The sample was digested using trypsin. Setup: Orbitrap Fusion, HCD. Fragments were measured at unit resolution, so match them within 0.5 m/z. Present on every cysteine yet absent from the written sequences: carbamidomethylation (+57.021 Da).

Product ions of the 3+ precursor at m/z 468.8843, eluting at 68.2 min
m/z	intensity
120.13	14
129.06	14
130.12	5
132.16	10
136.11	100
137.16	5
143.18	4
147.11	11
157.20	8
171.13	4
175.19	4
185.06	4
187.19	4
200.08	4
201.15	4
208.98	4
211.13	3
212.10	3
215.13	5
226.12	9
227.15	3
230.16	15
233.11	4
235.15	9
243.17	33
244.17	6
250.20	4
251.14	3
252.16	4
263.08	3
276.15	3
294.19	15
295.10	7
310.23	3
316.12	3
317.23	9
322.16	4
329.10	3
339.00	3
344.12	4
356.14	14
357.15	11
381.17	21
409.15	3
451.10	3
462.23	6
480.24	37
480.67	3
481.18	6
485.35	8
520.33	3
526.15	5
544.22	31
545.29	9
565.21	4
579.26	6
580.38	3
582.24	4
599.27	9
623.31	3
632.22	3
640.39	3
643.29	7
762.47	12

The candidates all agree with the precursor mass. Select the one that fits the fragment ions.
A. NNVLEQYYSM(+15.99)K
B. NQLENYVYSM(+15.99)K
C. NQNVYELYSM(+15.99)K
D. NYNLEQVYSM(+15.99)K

Option: B; peptide: NQLENYVYSM(+15.99)K. Number of matched b and y ions: 4 for A, 12 for B, 8 for C and 8 for D.

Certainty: 0.99
Annotation: 136.11 = immonium Y | 243.17 = b2+ | 544.22 = y4+ | 381.17 = y3+ | 294.19 = y2+ | 129.06 = y1-H2O+ | 356.14 = b3+ | 762.47 = b6+ | 147.11 = y1+ | 599.27 = b5+ | 226.12 = b2-NH3+ | 545.29 = y4+ iso1 | 485.35 = b4+ | 643.29 = y5+ | 215.13 = a2+ | 322.16 = y5++ | 276.15 = y2-H2O+